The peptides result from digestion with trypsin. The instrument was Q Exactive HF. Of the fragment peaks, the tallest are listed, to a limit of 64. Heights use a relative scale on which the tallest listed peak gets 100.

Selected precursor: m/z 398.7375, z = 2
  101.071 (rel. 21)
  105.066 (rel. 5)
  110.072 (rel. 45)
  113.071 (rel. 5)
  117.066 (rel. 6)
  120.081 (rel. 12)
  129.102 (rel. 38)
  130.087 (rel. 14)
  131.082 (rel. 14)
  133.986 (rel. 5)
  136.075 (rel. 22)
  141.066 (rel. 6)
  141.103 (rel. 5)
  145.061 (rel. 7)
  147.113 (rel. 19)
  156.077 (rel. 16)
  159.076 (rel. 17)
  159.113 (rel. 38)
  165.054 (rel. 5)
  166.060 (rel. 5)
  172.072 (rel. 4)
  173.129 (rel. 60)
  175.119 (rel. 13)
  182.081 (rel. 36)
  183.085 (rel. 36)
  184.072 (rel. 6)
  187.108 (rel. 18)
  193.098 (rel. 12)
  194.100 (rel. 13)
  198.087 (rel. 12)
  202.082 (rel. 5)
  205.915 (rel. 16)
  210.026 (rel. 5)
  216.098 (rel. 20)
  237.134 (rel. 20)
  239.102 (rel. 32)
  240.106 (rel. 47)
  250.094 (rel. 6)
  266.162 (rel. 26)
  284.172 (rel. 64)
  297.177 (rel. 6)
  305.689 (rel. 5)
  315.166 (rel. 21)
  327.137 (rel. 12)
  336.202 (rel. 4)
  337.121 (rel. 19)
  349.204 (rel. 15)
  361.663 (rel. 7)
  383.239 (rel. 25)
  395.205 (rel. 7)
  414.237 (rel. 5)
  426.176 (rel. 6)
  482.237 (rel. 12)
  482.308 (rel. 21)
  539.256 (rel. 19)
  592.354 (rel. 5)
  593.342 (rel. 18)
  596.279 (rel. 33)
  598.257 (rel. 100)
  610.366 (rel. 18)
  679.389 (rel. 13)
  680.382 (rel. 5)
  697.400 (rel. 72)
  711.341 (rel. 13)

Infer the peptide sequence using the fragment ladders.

Precursor (2+) at m/z 398.7375: neutral mass 795.460 Da.

y ladder, read from the C-terminal end, beginning with water plus a proton (19.018):
y1 147.113: +128.095 = K
y2 284.172: +137.059 = H
y3 383.239: +99.067 = V
y4 482.308: +99.069 = V
y5 610.366: +128.058 = Q
y6 697.400: +87.034 = S
Subtract the last y ion from the whole peptide (MH+): 99.07 = V

Take a proton (1.007) as the start and read the b series from the N-terminus:
b2 187.108: +186.101 = possibly S + V
b3 315.166: +128.058 = Q
b4 414.237: +99.071 = V
Going from the last b ion to the whole peptide (MH+ minus water): 364.22 = an open gap

Calculated mass 795.460 Da; matched peptide VSQVVHK.

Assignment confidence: near certain
Identified fragments:
- 101.07: imm(Q)
- 110.07: imm(H)
- 129.10: y(1)-H2O
- 130.09: y(1)-NH3
- 147.11: y(1)
- 159.11: a(2)
- 187.11: b(2)
- 266.16: y(2)-H2O
- 284.17: y(2)
- 297.18: y(5)-NH3++
- 305.69: y(5)++
- 315.17: b(3)
- 336.20: internal VVH
- 349.20: y(6)++
- 383.24: y(3)
- 414.24: b(4)
- 482.31: y(4)
- 593.34: y(5)-NH3
- 610.37: y(5)
- 679.39: y(6)-H2O
- 697.40: y(6)